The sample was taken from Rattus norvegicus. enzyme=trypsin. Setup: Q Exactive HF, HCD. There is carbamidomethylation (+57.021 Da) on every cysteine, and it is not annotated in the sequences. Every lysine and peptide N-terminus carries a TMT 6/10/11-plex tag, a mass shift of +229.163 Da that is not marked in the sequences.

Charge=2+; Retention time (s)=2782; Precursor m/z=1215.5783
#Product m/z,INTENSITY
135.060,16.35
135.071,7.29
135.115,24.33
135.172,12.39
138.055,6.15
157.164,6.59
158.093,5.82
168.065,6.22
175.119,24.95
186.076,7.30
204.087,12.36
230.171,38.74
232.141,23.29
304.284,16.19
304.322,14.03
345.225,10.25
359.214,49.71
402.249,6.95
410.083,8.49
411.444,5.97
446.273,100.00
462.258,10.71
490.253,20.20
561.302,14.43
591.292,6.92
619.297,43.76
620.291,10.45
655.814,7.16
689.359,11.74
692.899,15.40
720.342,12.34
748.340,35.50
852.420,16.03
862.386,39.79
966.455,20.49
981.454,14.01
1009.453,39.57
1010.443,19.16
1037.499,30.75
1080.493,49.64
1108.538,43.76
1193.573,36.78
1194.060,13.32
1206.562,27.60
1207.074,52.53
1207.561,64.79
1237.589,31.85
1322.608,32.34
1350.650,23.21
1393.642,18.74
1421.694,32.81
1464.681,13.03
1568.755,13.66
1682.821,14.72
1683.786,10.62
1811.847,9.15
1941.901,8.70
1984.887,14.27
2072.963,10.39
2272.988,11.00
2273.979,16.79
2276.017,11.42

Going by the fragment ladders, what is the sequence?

The precursor ion (m/z 1215.5783, charge 2+) has a neutral mass of 2429.142 Da.

y ladder, starting at 19.018 for water plus a proton, read from the C-terminus:
y1 175.119: +156.101 = R
y2 232.141: +57.022 = G
y3 345.225: +113.084 = L/I
y4 446.273: +101.048 = T
y5 561.302: +115.029 = D
y6 689.359: +128.057 = Q
y7 852.420: +163.061 = Y
y8 966.455: +114.035 = N
y9 1037.499: +71.044 = A
y10 1108.538: +71.039 = A
y11 1237.589: +129.051 = E
y13 1421.694: +184.105 = a mass that would fit A + L/I
y14 1568.755: +147.061 = F
y16 1811.847: +243.092 = a mass that would fit D + Q, or E + N, or G + W
Taking the last y ion from MH+ leaves 618.30 = a gap, left open

b-ion ladder, read starting at the N-terminus, from a single proton (1.007):
b1 359.214: +358.207 = E with the terminal +229.16
b2 490.253: +131.039 = M
b3 619.297: +129.044 = E
b4 748.340: +129.043 = E
b5 862.386: +114.046 = N
b6 1009.453: +147.067 = F
b7 1080.493: +71.040 = A
b8 1193.573: +113.080 = L/I
b9 1322.608: +129.035 = E
b10 1393.642: +71.034 = A
b11 1464.681: +71.039 = A
b(n) 1984.887: +520.206 = a gap, left open

The peptide EMEENFALEAANYQDTIGR is the match, with a theoretical mass of 2429.137 Da. Caveat: nothing in these steps tells L from I.

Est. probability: 99%
Peaks accounted for: y1-NH3 158.09, y1 175.12, tag ion 230.17, y2 232.14, y3 345.23, b1 359.21, y4 446.27, a2 462.26, b2 490.25, y5 561.30, a3 591.29, b3 619.30, y6 689.36, a4 720.34, b4 748.34, y7 852.42, b5 862.39, y8 966.46, a6 981.45, b6 1009.45, y9 1037.50, b7 1080.49, y10 1108.54, b8 1193.57, p-H2O^2+ 1206.56, p-NH3^2+ 1207.07, y11 1237.59, b9 1322.61, y12 1350.65, b10 1393.64, y13 1421.69, b11 1464.68, y14 1568.76, y15 1682.82, y16 1811.85, b15 1984.89